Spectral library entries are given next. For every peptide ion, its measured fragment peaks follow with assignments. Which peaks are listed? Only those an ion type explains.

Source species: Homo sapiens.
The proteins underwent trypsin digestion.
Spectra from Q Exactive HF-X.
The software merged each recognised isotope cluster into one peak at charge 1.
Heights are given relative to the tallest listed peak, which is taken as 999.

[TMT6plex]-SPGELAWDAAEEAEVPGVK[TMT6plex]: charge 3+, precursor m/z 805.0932
102.0548 39 immonium E
143.0814 23 int AA
155.0814 44 int PG
159.0916 206 immonium W
173.0919 31 int AE-CO
183.0764 27 int AE-H2O
187.0712 19 int GE
201.0869 143 int AE
230.1701 199 whole tag
241.0818 31 int EE-H2O
258.1085 25 int DAA
258.1235 16 int AW
259.0925 73 int EE
272.1240 26 int AAE
284.1247 27 int PGE
302.1134 131 int WD
312.1191 51 int AEE-H2O
317.2021 79 b1
330.1293 63 int AEE
373.1504 105 int AWD
376.2754 306 y1
387.1503 18 int DAAE
401.1664 17 int AAEE
444.1873 19 int AWDA
475.3437 64 y2
532.3653 116 y3
600.3188 120 b4
629.4182 999 y4
713.4028 251 b5
728.4865 64 y5
756.4446 17 a6
766.4285 15 b6-H2O
784.4399 585 b6
857.5294 26 y6
928.5653 24 y7
942.5242 18 a7
970.5187 190 b7
1085.5460 220 b8
1156.5829 223 b9
1227.6202 113 b10
1356.6637 31 b11
ID confidence: 99%

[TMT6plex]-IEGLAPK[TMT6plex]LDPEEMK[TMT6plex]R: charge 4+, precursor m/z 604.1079
175.1189 68 y1
199.1076 14 int PE-CO
227.1024 15 int PE
230.1699 138 whole tag
315.2589 31 a1
343.2538 38 b1
356.1449 10 int PEE
472.2969 36 b2
529.3182 55 b3
584.3774 28 b7^2+
614.4064 19 a4
642.4023 76 b4
646.3903 11 y3-NH3
663.4163 47 y3
683.4296 91 int PK[TMT6plex]LD
713.4397 78 b5
775.4328 14 y4-NH3
792.4592 92 y4
1001.5279 47 y6-NH3
1018.5547 999 y6
1280.8370 21 b8
1395.8610 500 b9
1621.9563 16 b11
1700.9763 53 y10
1772.0161 17 y11
1942.1191 22 y13
2071.1609 40 y14
2413.4116 426 precursor
ID confidence: 99%

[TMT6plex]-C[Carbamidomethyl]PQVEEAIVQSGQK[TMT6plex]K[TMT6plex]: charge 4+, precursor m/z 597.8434
101.0709 64 immonium Q
102.0549 207 immonium E
229.1183 100 int VE
230.1701 670 whole tag
241.0820 59 int EE-H2O
259.0928 205 int EE
330.1298 59 int EEA
376.2757 392 y1
390.2007 381 b1
431.2987 51 y3^2+
615.3127 867 b3
714.3809 655 b4
843.4238 473 b5
918.6133 311 y4
972.4675 378 b6
1005.6454 755 y5
1043.5038 424 b7
1116.6787 202 y6-NH3
1133.7054 868 y6
1232.7742 999 y7
1345.8571 256 y8
1416.8951 136 y9
1545.9379 102 y10
ID confidence: 99%